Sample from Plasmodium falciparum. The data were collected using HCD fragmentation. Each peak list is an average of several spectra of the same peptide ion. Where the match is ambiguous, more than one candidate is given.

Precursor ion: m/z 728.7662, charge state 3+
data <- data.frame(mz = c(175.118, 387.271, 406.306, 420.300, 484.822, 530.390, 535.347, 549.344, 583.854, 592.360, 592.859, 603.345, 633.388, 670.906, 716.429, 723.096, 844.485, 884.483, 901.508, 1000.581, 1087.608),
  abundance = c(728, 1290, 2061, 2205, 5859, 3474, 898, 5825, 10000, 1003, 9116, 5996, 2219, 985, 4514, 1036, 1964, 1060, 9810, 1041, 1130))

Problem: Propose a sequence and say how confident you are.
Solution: [+144.1021]-LK[+144.1021]PLVEESVGQLSEVLR (99%)

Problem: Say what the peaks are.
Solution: y1+ 175.118, y3+ 387.271, b5++ 420.300, b6++ 484.822, b2+ 530.390, b7++ 549.344, b8-H2O++ 583.854, b8++ 592.859, y5+ 603.345, b9-H2O++ 633.388, b10++ 670.906, y6+ 716.429, precursor-NH3+++ 723.096, y7+ 844.485, y8-NH3+ 884.483, y8+ 901.508, y9+ 1000.581, y10+ 1087.608

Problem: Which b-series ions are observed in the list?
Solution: b2, b5, b6, b7, b8 and b10.

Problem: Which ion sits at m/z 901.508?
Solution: Ion y8+ is the peak at m/z 901.508: the last 8 residues (GQLSEVLR), charge 1+.

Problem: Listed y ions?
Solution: y1, y3, y5, y6, y7, y8, y9 and y10.